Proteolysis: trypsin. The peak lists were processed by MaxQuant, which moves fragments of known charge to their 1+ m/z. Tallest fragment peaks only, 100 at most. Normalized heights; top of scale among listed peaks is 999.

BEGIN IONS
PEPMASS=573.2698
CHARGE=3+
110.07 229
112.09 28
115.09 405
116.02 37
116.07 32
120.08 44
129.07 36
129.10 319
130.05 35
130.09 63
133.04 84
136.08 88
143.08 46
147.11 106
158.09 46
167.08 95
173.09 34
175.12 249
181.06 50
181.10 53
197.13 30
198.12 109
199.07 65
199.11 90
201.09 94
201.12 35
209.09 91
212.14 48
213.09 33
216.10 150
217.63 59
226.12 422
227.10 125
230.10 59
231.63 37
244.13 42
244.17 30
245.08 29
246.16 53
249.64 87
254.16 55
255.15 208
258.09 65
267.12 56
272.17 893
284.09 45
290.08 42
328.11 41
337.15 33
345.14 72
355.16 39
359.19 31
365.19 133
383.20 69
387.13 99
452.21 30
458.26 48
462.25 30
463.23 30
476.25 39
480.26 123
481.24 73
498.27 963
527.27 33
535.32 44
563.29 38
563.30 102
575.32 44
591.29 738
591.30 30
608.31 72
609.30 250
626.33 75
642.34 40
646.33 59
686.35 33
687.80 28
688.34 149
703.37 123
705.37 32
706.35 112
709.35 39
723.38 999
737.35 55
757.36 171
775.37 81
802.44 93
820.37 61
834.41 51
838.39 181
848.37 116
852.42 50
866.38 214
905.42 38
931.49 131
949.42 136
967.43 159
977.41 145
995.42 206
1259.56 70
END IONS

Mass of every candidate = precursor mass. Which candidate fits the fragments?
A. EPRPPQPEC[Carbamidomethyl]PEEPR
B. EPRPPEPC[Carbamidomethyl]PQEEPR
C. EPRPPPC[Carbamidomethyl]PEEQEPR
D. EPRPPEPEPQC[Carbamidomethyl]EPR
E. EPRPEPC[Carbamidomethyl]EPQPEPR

Choice E (EPRPEPC[Carbamidomethyl]EPQPEPR). Matched b and y ions by option: 6 for A, 6 for B, 5 for C, 6 for D and 14 for E.

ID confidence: secure
Peak annotations: 112.09 is R-NH3 immonium; 133.04 is C(cam) immonium; 158.09 is y1-NH3; 175.12 is y1; 198.12 is int. PQ-CO; 199.11 is a2; 209.09 is b2-H2O; 226.12 is int. PQ; 227.10 is b2; 231.63 is b4-H2O++; 249.64 is y4++; 254.16 is y2-H2O; 255.15 is y2-NH3; 272.17 is y2; 290.08 is int. C[Carbamidomethyl]E; 337.15 is int. EPQ-H2O; 355.16 is int. EPQ; 365.19 is b3-H2O; 383.20 is b3; 387.13 is int. EPC[Carbamidomethyl]; 462.25 is b4-H2O; 463.23 is b4-NH3; 480.26 is b4; 481.24 is y4-NH3; 498.27 is y4; 591.29 is b5-H2O; 608.31 is y5-H2O; 609.30 is b5; 626.33 is y5; 688.34 is b6-H2O; 705.37 is y6-H2O; 706.35 is b6; 723.38 is y6; 737.35 is y12-H2O++; 834.41 is y7-H2O; 838.39 is a7; 848.37 is b7-H2O; 852.42 is y7; 866.38 is b7; 967.43 is a8; 977.41 is b8-H2O; 995.42 is b8